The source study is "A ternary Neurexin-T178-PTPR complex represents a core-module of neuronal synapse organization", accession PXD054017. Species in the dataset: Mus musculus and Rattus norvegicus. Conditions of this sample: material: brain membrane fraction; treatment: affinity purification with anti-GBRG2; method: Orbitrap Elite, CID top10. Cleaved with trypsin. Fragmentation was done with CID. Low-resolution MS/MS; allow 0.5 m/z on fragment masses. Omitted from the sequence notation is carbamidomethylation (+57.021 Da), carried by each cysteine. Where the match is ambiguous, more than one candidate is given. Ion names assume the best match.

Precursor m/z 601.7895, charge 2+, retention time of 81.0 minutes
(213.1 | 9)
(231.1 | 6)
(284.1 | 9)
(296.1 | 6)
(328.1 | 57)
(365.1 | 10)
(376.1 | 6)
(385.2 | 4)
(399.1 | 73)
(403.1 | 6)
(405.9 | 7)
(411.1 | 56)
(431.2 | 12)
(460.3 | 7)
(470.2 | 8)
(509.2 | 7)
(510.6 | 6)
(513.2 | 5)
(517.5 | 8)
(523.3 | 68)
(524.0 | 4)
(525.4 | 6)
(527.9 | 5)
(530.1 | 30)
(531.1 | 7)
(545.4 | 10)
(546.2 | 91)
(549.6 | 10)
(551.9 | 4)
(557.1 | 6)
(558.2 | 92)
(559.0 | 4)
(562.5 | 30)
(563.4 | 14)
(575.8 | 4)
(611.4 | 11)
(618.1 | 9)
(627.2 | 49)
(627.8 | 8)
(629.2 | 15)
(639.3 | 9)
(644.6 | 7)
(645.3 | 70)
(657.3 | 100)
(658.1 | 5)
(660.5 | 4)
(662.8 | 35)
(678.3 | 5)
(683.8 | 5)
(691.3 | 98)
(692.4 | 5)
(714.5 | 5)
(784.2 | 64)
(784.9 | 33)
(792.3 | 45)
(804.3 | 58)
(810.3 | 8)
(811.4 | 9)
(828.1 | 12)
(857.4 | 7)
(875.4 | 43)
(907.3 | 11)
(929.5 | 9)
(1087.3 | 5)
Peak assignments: [(231.1, "y2"), (328.1, "y3"), (399.1, "y4"), (546.2, "y5"), (645.3, "y6"), (792.3, "y7"), (907.3, "y8"), (296.1, "b3"), (411.1, "b4"), (558.2, "b5"), (657.3, "b6"), (804.3, "b7"), (875.4, "b8"), (1087.3, "b10"), (213.1, "y2-H2O"), (639.3, "b6-H2O"), (857.4, "b8-H2O"), (658.1, "b6 13C")]
Putative IDs: {"[Gln->pyro-Glu]-QALDFVFAPDP": 0.99}
Modifications: cyclisation to pyroglutamate on the N-terminus
Calculated mass: 1201.5655 Da
Error: -0.9 ppm
Matched intensity: 52%
Bond coverage: 8 of 10
Measured neutral mass: 1201.564 Da
Stretches of unproven order: Q1-L3